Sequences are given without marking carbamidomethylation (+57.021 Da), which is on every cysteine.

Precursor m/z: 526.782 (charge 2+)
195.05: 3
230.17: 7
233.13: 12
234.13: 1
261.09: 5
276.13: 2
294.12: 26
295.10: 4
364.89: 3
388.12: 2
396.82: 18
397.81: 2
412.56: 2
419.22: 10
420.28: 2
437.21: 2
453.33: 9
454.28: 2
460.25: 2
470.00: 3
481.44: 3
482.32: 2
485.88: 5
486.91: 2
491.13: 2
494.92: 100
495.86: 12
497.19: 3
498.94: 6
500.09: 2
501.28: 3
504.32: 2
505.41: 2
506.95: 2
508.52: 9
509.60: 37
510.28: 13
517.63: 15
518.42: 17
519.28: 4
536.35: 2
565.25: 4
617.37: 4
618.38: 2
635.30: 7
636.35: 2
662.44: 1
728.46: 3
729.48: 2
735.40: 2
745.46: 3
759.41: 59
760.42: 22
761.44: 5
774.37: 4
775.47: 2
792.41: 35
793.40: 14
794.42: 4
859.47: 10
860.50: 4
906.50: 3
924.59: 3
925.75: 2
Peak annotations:
| m/z | ion |
|---|---|
| 294.12 | y2+ +M(+15.99)K |
| 565.25 | y4+ +RD |
| 792.41 | y7+ +GGI |
| 396.82 | y7++ |
| 453.33 | y8++ +L |
| 261.09 | b2+ +FL |
| 759.41 | b7+ |
| 906.50 | b8+ +M(+15.99) |
| 276.13 | y2-H2O+ |
| 774.37 | y7-H2O+ |
| 233.13 | a2+ |
| 517.63 | p-H2O++ |
| 760.42 | b7+ isotope |
| 775.47 | y7-H2O+ isotope |
| 793.40 | y7+ isotope |
Best match: FLGGIRDM(+15.99)K [confident]
Modifications: oxidation on M8
Monoisotopic mass: 1051.5485 Da
Share of listed intensity explained: 42%
Cleavages seen: 5 of 8

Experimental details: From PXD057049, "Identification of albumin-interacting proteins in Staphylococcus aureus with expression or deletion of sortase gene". Material from Staphylococcus aureus was analysed. Sample details: genotype: srtA deletion; treatment: albumin bait; extract: albumin pull-down. Digestion protease: trypsin. Instrument = LTQ Orbitrap Elite; fragmentation = CID. Fragments were measured at unit resolution, so match them within 0.5 m/z.